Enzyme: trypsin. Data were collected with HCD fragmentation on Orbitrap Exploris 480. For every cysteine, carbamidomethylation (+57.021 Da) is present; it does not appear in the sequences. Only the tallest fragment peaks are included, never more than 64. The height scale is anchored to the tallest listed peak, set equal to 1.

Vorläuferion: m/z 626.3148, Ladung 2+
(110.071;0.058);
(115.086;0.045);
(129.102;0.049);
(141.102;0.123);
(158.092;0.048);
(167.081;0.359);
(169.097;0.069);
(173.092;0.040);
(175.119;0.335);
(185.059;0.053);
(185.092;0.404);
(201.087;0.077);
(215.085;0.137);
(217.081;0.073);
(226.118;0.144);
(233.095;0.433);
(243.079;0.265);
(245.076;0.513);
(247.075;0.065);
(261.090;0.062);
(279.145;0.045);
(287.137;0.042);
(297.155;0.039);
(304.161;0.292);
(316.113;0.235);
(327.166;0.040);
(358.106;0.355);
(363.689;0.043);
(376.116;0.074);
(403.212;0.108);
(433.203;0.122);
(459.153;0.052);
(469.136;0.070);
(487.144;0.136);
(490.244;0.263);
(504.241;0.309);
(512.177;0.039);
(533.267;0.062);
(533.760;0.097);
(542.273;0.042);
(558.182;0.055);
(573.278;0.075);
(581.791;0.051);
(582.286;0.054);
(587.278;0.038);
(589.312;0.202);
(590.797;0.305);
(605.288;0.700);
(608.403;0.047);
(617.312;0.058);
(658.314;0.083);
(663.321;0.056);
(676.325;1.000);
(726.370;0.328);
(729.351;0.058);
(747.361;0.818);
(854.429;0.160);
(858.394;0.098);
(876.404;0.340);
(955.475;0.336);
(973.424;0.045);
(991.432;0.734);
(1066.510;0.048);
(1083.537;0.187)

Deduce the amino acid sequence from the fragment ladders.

Precursor m/z 626.3148, charge 2+, neutral mass 1250.615 Da.

y ladder, read from the C-terminal end, beginning with water plus a proton (19.018):
y1 175.119: +156.101 = R
y3 403.212: +228.093 = a gap that could be D + L/I, or E + V, or M + P, or N + N
y4 490.244: +87.032 = S
y5 589.312: +99.068 = V
y6 726.370: +137.058 = H
y7 854.429: +128.059 = Q
y8 955.475: +101.046 = T
y9 1083.537: +128.062 = Q
Between the last y ion and the whole peptide (MH+): 168.09 = a gap that could be A + P

Reading the b ions from the N-terminus, with a proton (1.007) as the start:
b2 169.097: +168.090 = a gap that could be A + P
b3 297.155: +128.058 = Q
b ion 663.321: +366.166 = a gap (residues unknown)

What the steps support is [168.090 Da]QTQHVS[228.093 Da]R; they leave the rest open.

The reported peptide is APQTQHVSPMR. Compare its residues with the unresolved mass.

Gap 168.090 -> AP (168.090)
Gap 228.093 -> PM (228.093)
The whole peptide comes to 1250.619 Da, against 1250.615 measured.

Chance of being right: 99%
Identified fragments:
| m/z | ion |
|---|---|
| 175.119 | y1 |
| 403.212 | y3 |
| 490.244 | y4 |
| 589.312 | y5 |
| 726.370 | y6 |
| 363.689 | y6^2 |
| 854.429 | y7 |
| 955.475 | y8 |
| 1083.537 | y9 |
| 542.273 | y9^2 |
| 590.797 | y10^2 |
| 169.097 | b2 |
| 297.155 | b3 |
| 663.321 | b6 |
| 158.092 | y1-NH3 |
| 1066.510 | y9-NH3 |
| 533.267 | y9-H2O^2 |
| 533.760 | y9-NH3^2 |
| 581.791 | y10-H2O^2 |
| 582.286 | y10-NH3^2 |
| 279.145 | b3-H2O |
| 141.102 | a2 |
| 617.312 | parent-H2O^2 |
| 327.166 | internal PQT |
| 110.071 | immonium H |